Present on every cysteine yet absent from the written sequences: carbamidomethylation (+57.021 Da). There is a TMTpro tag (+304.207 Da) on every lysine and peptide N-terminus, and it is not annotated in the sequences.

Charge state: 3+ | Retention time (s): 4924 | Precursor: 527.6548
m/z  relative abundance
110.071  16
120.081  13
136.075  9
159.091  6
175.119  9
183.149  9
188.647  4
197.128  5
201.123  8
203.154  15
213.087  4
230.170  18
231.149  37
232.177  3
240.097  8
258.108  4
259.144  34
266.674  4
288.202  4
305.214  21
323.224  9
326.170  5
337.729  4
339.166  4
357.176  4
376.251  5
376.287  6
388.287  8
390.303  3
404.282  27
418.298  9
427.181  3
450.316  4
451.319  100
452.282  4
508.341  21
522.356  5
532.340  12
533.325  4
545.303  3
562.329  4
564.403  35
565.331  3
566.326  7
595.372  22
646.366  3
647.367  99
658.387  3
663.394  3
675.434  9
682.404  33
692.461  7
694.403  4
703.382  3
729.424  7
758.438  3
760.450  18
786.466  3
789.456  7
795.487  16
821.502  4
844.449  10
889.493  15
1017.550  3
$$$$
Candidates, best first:
1. VQDIEQLK, almost certain
Modified residues: only the fixed ones
Molecular formula: C58[13C]14H123N13[15N]4O21
Theoretical neutral mass: 1579.9431 Da
Mass error: -0.3 ppm
Bonds covered: 7 of 7
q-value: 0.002
Source protein: Sister chromatid cohesion protein PDS5 homolog B (Pds5b, Q4VA53)
Organism: Mus musculus
Precursor neutral mass: 1579.943 Da
Stretches of unproven order: none
What each peak is:
- 451.319: y1
- 564.403: y2
- 692.461: y3
- 821.502: y4
- 404.282: b1
- 532.340: b2
- 647.367: b3
- 760.450: b4
- 889.493: b5
- 1017.550: b6
- 675.434: y3-17
- 376.287: a1
- 240.097: internal EQ-18
- 258.108: internal EQ
- 357.176: internal QDI
- 305.214: whole tag

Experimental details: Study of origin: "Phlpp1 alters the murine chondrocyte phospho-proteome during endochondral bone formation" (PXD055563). The sample was taken from Mus musculus. Sample conditions: material: chondrocytes; extract: total protein (unenriched); fraction: 02. Protease for the digest: trypsin. Acquired on Orbitrap Fusion Lumos.